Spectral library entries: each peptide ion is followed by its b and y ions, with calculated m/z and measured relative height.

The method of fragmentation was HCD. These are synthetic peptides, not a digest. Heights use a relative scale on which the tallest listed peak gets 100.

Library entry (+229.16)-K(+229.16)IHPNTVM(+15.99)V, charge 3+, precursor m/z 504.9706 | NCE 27
#1 118.0863/9 "y1+"
#2 265.1216/81 "y2+"
#3 350.7597/3 "b2++"
#4 364.1901/4 "y3+"
#5 419.2892/55 "b3++"
#6 524.8370/19 "b5++"
#7 575.3608/49 "b6++"
#8 624.8951/100 "b7++"
#9 676.3334/3 "y6+"
#10 698.4128/21 "b8++"
#11 837.5711/4 "b3+"

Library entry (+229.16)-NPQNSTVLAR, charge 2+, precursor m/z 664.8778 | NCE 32
#1 175.1190/36 "y1+"
#2 246.1561/5 "y2+"
#3 344.2131/91 "b1+"
#4 359.2401/3 "y3+"
#5 441.2659/3 "b2+"
#6 493.2749/11 "y9++"
#7 559.3562/3 "y5+"
#8 569.3245/5 "b3+"
#9 646.3882/4 "y6+"
#10 683.3674/5 "b4+"
#11 760.4312/10 "y7+"
#12 770.3994/3 "b5+"
#13 871.4471/14 "b6+"
#14 888.4897/5 "y8+"
#15 970.5155/21 "b7+"
#16 985.5425/100 "y9+"
#17 1083.5996/14 "b8+"
#18 1154.6367/16 "b9+"

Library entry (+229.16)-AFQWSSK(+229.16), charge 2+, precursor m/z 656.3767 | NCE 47
#1 301.2073/100 "b1+"
#2 376.2757/26 "y1+"
#3 448.2757/53 "b2+"
#4 463.3078/24 "y2+"
#5 550.3398/27 "y3+"
#6 576.3343/43 "b3+"
#7 736.4191/10 "y4+"
#8 762.4136/6 "b4+"
#9 849.4457/2 "b5+"
#10 864.4777/2 "y5+"
#11 1011.5461/2 "y6+"

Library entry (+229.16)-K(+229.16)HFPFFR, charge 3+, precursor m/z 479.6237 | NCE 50
#1 175.1190/100 "y1+"
#2 294.2177/18 "b1++"
#3 322.1874/9 "y2+"
#4 362.7471/27 "b2++"
#5 436.2813/7 "b3++"
#6 469.2558/6 "y3+"
#7 558.3419/30 "b5++"
#8 566.3085/18 "y4+"
#9 587.4281/11 "b1+"
#10 713.3770/7 "y5+"
#11 724.4870/2 "b2+"
#12 850.4359/3 "y6+"

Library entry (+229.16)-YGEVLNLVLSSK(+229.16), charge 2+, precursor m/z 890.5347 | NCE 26
#1 376.2757/42 "y1+"
#2 393.2336/45 "b1+"
#3 450.2550/14 "b2+"
#4 463.3078/43 "y2+"
#5 550.3398/100 "y3+"
#6 579.2976/73 "b3+"
#7 663.4238/89 "y4+"
#8 678.3660/63 "b4+"
#9 762.4922/53 "y5+"
#10 791.4501/49 "b5+"
#11 875.5764/29 "y6+"
#12 905.4930/43 "b6+"
#13 989.6193/47 "y7+"
#14 1018.5771/62 "b7+"
#15 1102.7034/49 "y8+"
#16 1117.6455/65 "b8+"
#17 1201.7717/33 "y9+"
#18 1230.7295/41 "b9+"
#19 1317.7616/16 "b10+"
#20 1330.8143/6 "y10+"
#21 1387.8358/35 "y11+"
#22 1404.7936/7 "b11+"

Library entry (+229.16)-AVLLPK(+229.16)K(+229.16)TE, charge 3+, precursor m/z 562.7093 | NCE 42
#1 148.0604/4 "y1+"
#2 301.2073/58 "b1+"
#3 400.2757/77 "b2+"
#4 513.3598/100 "b3+"
#5 530.8420/51 "y5++"
#6 540.8809/6 "b6++"
#7 587.3840/22 "y6++"
#8 606.3660/20 "y3+"
#9 626.4438/78 "b4+"
#10 643.9260/15 "y7++"
#11 693.4603/19 "y8++"
#12 963.6239/8 "y4+"
#13 1060.6766/66 "y5+"
#14 1173.7607/14 "y6+"
#15 1286.8448/4 "y7+"

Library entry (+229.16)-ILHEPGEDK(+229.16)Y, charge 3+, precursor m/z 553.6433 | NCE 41
#1 182.0812/2 "y1+"
#2 297.2023/13 "b3++"
#3 343.2543/41 "b1+"
#4 361.7236/5 "b4++"
#5 410.2499/1 "b5++"
#6 456.3383/100 "b2+"
#7 469.2451/5 "y6++"
#8 539.3391/31 "y2+"
#9 593.3973/28 "b3+"
#10 654.3660/14 "y3+"
#11 722.4398/12 "b4+"
#12 783.4086/9 "y4+"
#13 840.4301/35 "y5+"
#14 937.4828/23 "y6+"

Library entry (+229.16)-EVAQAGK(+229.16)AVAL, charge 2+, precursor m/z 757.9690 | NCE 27
#1 359.2128/15 "b1+"
#2 458.2812/14 "b2+"
#3 529.3184/8 "b3+"
#4 571.8503/14 "b7++"
#5 607.3689/23 "b8++"
#6 656.9031/100 "b9++"
#7 692.4216/77 "b10++"
#8 728.4140/11 "b5+"
#9 730.5024/2 "y5+"
#10 785.4355/1 "b6+"
#11 787.5239/11 "y6+"
#12 858.5610/7 "y7+"
#13 986.6196/6 "y8+"
#14 1057.6567/9 "y9+"
#15 1156.7251/7 "y10+"

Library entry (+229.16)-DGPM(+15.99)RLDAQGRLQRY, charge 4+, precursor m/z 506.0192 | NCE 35
#1 345.1971/64 "b1+"
#2 402.2186/45 "b2+"
#3 459.2566/18 "y11+++"
#4 460.7567/9 "y7++"
#5 466.2408/9 "y3+"
#6 496.2752/100 "y8++"
#7 515.7631/27 "b7++"
#8 519.2786/18 "b12+++"
#9 553.7887/36 "y9++"
#10 559.6265/18 "y14+++"
#11 579.3250/18 "y4+"
#12 610.3307/27 "y10++"

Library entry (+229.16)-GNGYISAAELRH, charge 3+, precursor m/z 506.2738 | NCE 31
#1 156.0768/52 "y1+"
#2 312.1779/4 "y2+"
#3 313.1745/8 "y5++"
#4 348.6930/8 "y6++"
#5 392.2090/12 "y7++"
#6 401.2346/3 "b2+"
#7 425.2619/18 "y3+"
#8 448.7511/3 "y8++"
#9 458.2561/45 "b3+"
#10 554.3045/17 "y4+"
#11 621.3194/100 "b4+"
#12 625.3416/36 "y5+"
#13 681.3724/10 "b11++"
#14 696.3787/25 "y6+"
#15 734.4034/19 "b5+"
#16 783.4108/59 "y7+"
#17 821.4355/7 "b6+"
#18 892.4726/3 "b7+"
#19 896.4948/7 "y8+"

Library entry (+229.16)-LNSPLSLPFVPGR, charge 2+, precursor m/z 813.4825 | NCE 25
#1 175.1190/13 "y1+"
#2 329.1932/100 "y3+"
#3 343.2543/68 "b1+"
#4 428.2616/8 "y4+"
#5 457.2972/43 "b2+"
#6 544.3292/71 "b3+"
#7 672.3828/75 "y6+"
#8 754.4661/18 "b5+"
#9 785.4669/28 "y7+"
#10 841.4981/24 "b6+"
#11 872.4988/16 "y8+"
#12 954.5822/81 "b7+"
#13 985.5829/9 "y9+"
#14 1082.6357/71 "y10+"
#15 1169.6677/26 "y11+"
#16 1198.7034/16 "b9+"
#17 1283.7107/76 "y12+"
#18 1297.7717/88 "b10+"
#19 1451.8459/13 "b12+"

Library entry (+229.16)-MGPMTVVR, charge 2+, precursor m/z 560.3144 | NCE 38
#1 175.1190/100 "y1+"
#2 274.1874/7 "y2+"
#3 361.2107/31 "b1+"
#4 418.2321/26 "b2+"
#5 646.3254/27 "b4+"
#6 702.3967/16 "y6+"
#7 747.3731/56 "b5+"
#8 759.4182/46 "y7+"
#9 846.4415/40 "b6+"

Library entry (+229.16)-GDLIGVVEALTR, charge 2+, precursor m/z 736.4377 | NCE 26
#1 175.1190/40 "y1+"
#2 287.1917/12 "b1+"
#3 389.2507/6 "y3+"
#4 402.2186/100 "b2+"
#5 460.2878/78 "y4+"
#6 515.3027/34 "b3+"
#7 589.3304/11 "y5+"
#8 628.3867/57 "b4+"
#9 685.4082/9 "b5+"
#10 688.3988/12 "y6+"
#11 784.4766/33 "b6+"
#12 787.4672/9 "y7+"
#13 844.4887/54 "y8+"
#14 883.5450/19 "b7+"
#15 957.5728/30 "y9+"
#16 1012.5876/77 "b8+"
#17 1070.6569/83 "y10+"
#18 1083.6248/21 "b9+"
#19 1185.6837/8 "y11+"
#20 1196.7089/21 "b10+"
#21 1297.7565/21 "b11+"